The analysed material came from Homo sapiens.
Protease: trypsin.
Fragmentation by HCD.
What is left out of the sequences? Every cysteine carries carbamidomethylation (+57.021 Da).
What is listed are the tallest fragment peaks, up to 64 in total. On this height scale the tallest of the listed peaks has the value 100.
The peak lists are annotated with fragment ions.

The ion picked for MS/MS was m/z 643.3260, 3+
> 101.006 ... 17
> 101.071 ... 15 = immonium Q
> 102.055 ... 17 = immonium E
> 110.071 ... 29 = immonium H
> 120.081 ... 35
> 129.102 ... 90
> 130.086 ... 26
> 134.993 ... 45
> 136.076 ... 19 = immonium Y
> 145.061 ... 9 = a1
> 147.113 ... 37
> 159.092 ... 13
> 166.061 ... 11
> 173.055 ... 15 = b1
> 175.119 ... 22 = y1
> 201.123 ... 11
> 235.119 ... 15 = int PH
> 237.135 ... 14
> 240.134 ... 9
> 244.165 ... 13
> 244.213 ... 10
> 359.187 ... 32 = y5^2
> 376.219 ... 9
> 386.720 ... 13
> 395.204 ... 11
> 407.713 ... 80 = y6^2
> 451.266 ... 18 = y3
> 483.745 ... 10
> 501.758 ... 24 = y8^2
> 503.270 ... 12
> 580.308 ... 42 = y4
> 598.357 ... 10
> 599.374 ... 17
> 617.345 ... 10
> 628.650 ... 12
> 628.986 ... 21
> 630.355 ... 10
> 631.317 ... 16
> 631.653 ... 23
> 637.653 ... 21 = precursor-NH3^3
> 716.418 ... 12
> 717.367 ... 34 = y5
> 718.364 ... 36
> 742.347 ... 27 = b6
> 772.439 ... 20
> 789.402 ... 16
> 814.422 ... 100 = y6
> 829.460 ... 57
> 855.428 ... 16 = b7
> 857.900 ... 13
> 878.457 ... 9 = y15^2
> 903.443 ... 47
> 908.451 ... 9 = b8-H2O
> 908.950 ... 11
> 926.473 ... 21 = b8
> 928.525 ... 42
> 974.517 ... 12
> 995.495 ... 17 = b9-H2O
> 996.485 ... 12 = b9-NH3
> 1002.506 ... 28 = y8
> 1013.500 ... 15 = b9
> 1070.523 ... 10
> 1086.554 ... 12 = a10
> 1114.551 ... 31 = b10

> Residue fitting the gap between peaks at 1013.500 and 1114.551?
Difference 101.051, in line with threonine (T) (residue mass 101.048).

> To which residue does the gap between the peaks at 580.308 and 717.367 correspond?
Gap: 137.059 | Match: histidine (H) | Residue mass: 137.059

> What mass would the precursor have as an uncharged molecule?
The calculation (m/z − 1.00728) × 3 returns 1926.956 Da.

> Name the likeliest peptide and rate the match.
[+43.0058]-EQGLRDIASTPHELYR, 0.99

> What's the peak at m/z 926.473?
That peak, m/z 926.473, is b8: the first 8 residues (EQGLRDIA), charge 1+.

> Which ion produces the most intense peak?
The annotation at m/z 814.422 is y6, which stands for the last 6 residues (PHELYR), charge 1+.

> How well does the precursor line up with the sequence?
Since the calculated m/z is 643.3255, the error works out to +0.7 ppm.

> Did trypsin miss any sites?
1; cleavage was missed after R5.